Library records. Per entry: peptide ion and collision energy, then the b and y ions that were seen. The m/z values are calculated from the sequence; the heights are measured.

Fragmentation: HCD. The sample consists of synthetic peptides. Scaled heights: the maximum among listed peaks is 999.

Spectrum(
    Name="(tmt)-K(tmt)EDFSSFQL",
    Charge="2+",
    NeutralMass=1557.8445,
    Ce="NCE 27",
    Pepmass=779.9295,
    peak_list={
    260.160: (100, "y2+"),
    407.229: (30, "y3+"),
    489.787: (50, "b4++"),
    533.303: (70, "b5++"),
    576.819: (170, "b6++"),
    587.428: (20, "b1+"),
    650.353: (320, "b7++"),
    714.382: (999, "b8++"),
    716.471: (20, "b2+"),
    728.361: (40, "y6+"),
    831.498: (90, "b3+"),
    978.566: (20, "b4+"),
    1065.598: (20, "b5+"),
    1152.630: (40, "b6+"),
    1299.698: (70, "b7+")
}
)

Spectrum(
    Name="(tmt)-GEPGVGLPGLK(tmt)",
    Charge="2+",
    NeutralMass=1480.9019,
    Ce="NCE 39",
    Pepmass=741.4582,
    peak_list={
    287.192: (210, "b1+"),
    376.276: (360, "y1+"),
    416.234: (859, "b2+"),
    485.318: (40, "y8++"),
    489.360: (60, "y2+"),
    513.287: (40, "b3+"),
    533.845: (20, "y9++"),
    546.381: (60, "y3+"),
    570.308: (140, "b4+"),
    643.434: (999, "y4+"),
    669.377: (130, "b5+"),
    726.398: (300, "b6+"),
    756.518: (60, "y5+"),
    813.540: (130, "y6+"),
    839.482: (210, "b7+"),
    912.608: (30, "y7+"),
    969.629: (20, "y8+"),
    993.557: (30, "b9+"),
    1066.682: (150, "y9+"),
    1106.641: (20, "b10+")
}
)

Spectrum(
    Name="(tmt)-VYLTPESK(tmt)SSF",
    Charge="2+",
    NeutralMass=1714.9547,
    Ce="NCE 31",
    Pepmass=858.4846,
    peak_list={
    329.239: (500, "b1+"),
    492.302: (410, "b2+"),
    505.771: (30, "y7++"),
    556.295: (10, "y8++"),
    605.386: (470, "b3+"),
    688.913: (150, "b8++"),
    697.408: (60, "y4+"),
    706.434: (629, "b4+"),
    732.429: (160, "b9++"),
    775.945: (210, "b10++"),
    784.440: (240, "y5+"),
    913.483: (40, "y6+"),
    932.529: (90, "b6+"),
    1010.536: (999, "y7+"),
    1019.561: (30, "b7+"),
    1111.583: (390, "y8+"),
    1224.667: (230, "y9+"),
    1387.731: (500, "y10+")
}
)

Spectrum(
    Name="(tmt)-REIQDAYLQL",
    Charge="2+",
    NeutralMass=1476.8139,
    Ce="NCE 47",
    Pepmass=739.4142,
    peak_list={
    132.102: (70, "y1+"),
    260.160: (20, "y2+"),
    386.271: (70, "b1+"),
    436.245: (999, "b5++"),
    471.764: (120, "b6++"),
    515.314: (40, "b2+"),
    553.296: (20, "b7++"),
    628.398: (30, "b3+"),
    756.457: (30, "b4+"),
    871.484: (260, "b5+"),
    942.521: (60, "b6+"),
    1105.584: (20, "b7+")
}
)

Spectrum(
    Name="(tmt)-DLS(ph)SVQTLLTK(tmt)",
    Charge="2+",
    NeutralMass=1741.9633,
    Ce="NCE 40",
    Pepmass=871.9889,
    peak_list={
    345.197: (999, "b1+"),
    376.276: (859, "y1+"),
    458.281: (360, "b2+"),
    477.323: (639, "y2+"),
    590.407: (470, "y3+"),
    703.492: (230, "y4+"),
    804.539: (230, "y5+"),
    932.598: (180, "y6+"),
    1031.666: (80, "y7+"),
    1118.698: (80, "y8+")
}
)

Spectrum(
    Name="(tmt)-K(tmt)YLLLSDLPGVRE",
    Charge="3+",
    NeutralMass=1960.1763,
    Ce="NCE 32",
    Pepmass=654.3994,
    peak_list={
    279.156: (20, "y5++"),
    294.218: (60, "b1++"),
    304.162: (10, "y2+"),
    375.749: (110, "b2++"),
    432.291: (350, "b3++"),
    460.251: (20, "y4+"),
    488.833: (360, "b4++"),
    545.375: (260, "b5++"),
    557.304: (180, "y5+"),
    587.428: (10, "b1+"),
    588.891: (80, "b6++"),
    646.405: (999, "b7++"),
    670.388: (440, "y6+"),
    702.947: (200, "b8++"),
    750.491: (10, "b2+"),
    779.984: (40, "b10++"),
    785.415: (50, "y7+"),
    863.576: (10, "b3+"),
    872.447: (130, "y8+"),
    976.660: (10, "b4+"),
    985.531: (80, "y9+"),
    1098.615: (60, "y10+"),
    1211.699: (10, "y11+")
}
)

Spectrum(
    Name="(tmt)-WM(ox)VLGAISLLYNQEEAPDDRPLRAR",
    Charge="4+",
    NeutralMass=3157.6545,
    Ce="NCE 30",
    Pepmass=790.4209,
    peak_list={
    175.119: (30, "y1+"),
    246.156: (20, "y2+"),
    306.701: (10, "y5++"),
    384.751: (130, "y6++"),
    442.265: (200, "y7++"),
    548.305: (80, "y9++"),
    556.280: (60, "y14+++"),
    563.285: (100, "b2+"),
    583.823: (110, "y10++"),
    610.634: (120, "y15+++"),
    612.394: (20, "y5+"),
    648.344: (250, "y11++"),
    662.353: (210, "b3+"),
    686.024: (60, "y17+++"),
    712.866: (190, "y12++"),
    715.035: (130, "y18+++"),
    752.729: (50, "y19+++"),
    768.495: (60, "y6+"),
    775.437: (240, "b4+"),
    776.895: (210, "y13++"),
    795.415: (40, "y21+++"),
    832.459: (310, "b5+"),
    833.916: (569, "y14++"),
    883.522: (120, "y7+"),
    903.496: (689, "b6+"),
    915.448: (999, "y15++"),
    971.990: (599, "y16++"),
    1016.580: (190, "b7+"),
    1028.532: (220, "y17++"),
    1072.048: (500, "y18++"),
    1103.612: (190, "b8+"),
    1128.590: (80, "y19++"),
    1164.109: (30, "y20++"),
    1192.620: (100, "y21++"),
    1216.696: (100, "b9+"),
    1249.161: (30, "y22++"),
    1329.780: (90, "b10+")
}
)

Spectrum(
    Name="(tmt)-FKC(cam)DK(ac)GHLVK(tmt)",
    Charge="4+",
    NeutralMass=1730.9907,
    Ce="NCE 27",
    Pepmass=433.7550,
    peak_list={
    253.170: (60, "b2++"),
    294.718: (10, "y3++"),
    333.186: (60, "b3++"),
    363.247: (70, "y4++"),
    376.276: (320, "y1+"),
    382.197: (20, "b7+++"),
    390.699: (20, "b4++"),
    391.758: (120, "y5++"),
    409.895: (340, "y8+++"),
    419.892: (10, "b8+++"),
    475.344: (300, "y2+"),
    476.811: (330, "y6++"),
    505.334: (420, "b2+"),
    534.324: (460, "y7++"),
    572.792: (90, "b7++"),
    588.428: (160, "y3+"),
    614.339: (999, "y8++"),
    629.334: (10, "b8++"),
    725.487: (30, "y4+"),
    782.509: (40, "y5+")
}
)

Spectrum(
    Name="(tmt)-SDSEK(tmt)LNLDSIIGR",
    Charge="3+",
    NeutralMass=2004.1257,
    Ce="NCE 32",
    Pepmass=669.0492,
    peak_list={
    175.119: (200, "y1+"),
    232.140: (70, "y2+"),
    317.202: (50, "b1+"),
    345.224: (40, "y3+"),
    432.229: (330, "b2+"),
    458.309: (20, "y4+"),
    503.284: (160, "b5++"),
    519.261: (20, "b3+"),
    545.341: (739, "y5+"),
    559.827: (170, "b6++"),
    616.848: (230, "b7++"),
    648.304: (80, "b4+"),
    660.367: (70, "y6+"),
    673.390: (90, "b8++"),
    679.422: (140, "y10++"),
    730.904: (999, "b9++"),
    743.943: (20, "y11++"),
    773.452: (50, "y7+"),
    774.419: (280, "b10++"),
    787.459: (330, "y12++"),
    830.962: (210, "b11++"),
    844.973: (50, "y13++"),
    887.495: (140, "y8+"),
    916.014: (140, "b13++"),
    1000.579: (30, "y9+")
}
)

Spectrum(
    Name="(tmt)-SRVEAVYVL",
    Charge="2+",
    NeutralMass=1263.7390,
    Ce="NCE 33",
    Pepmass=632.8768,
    peak_list={
    132.102: (50, "y1+"),
    231.170: (150, "y2+"),
    351.211: (90, "b4++"),
    386.729: (70, "b5++"),
    394.234: (20, "y3+"),
    436.264: (240, "b6++"),
    517.795: (999, "b7++"),
    567.329: (709, "b8++"),
    701.414: (20, "b4+"),
    772.451: (30, "b5+"),
    871.520: (170, "b6+"),
    1034.583: (220, "b7+"),
    1133.652: (30, "b8+")
}
)

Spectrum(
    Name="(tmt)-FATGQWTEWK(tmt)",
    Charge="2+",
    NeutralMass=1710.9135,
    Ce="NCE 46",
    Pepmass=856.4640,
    peak_list={
    376.276: (450, "y1+"),
    377.239: (999, "b1+"),
    448.276: (589, "b2+"),
    549.323: (310, "b3+"),
    562.355: (330, "y2+"),
    606.345: (310, "b4+"),
    691.398: (110, "y3+"),
    734.403: (390, "b5+"),
    792.445: (100, "y4+"),
    920.483: (60, "b6+"),
    978.525: (40, "y5+"),
    1021.530: (30, "b7+"),
    1150.573: (10, "b8+")
}
)

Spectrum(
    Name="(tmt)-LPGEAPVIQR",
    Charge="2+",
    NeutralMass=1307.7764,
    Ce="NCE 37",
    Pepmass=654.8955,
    peak_list={
    175.119: (190, "y1+"),
    303.178: (30, "y2+"),
    343.254: (519, "b1+"),
    416.262: (20, "y3+"),
    483.772: (20, "y9++"),
    497.328: (20, "b3+"),
    612.383: (120, "y5+"),
    626.371: (120, "b4+"),
    683.420: (230, "y6+"),
    697.408: (200, "b5+"),
    794.461: (30, "b6+"),
    812.462: (30, "y7+"),
    869.484: (80, "y8+"),
    893.529: (110, "b7+"),
    966.537: (999, "y9+"),
    1006.613: (30, "b8+")
}
)

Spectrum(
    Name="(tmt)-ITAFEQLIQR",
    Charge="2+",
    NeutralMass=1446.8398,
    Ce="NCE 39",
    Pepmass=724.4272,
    peak_list={
    175.119: (829, "y1+"),
    303.178: (180, "y2+"),
    343.254: (609, "b1+"),
    416.262: (110, "y3+"),
    444.302: (350, "b2+"),
    515.339: (569, "b3+"),
    529.346: (130, "y4+"),
    657.404: (370, "y5+"),
    662.407: (579, "b4+"),
    786.447: (150, "y6+"),
    791.450: (719, "b5+"),
    919.509: (999, "b6+"),
    933.515: (200, "y7+"),
    1004.552: (360, "y8+"),
    1032.593: (390, "b7+"),
    1105.600: (809, "y9+"),
    1145.677: (90, "b8+")
}
)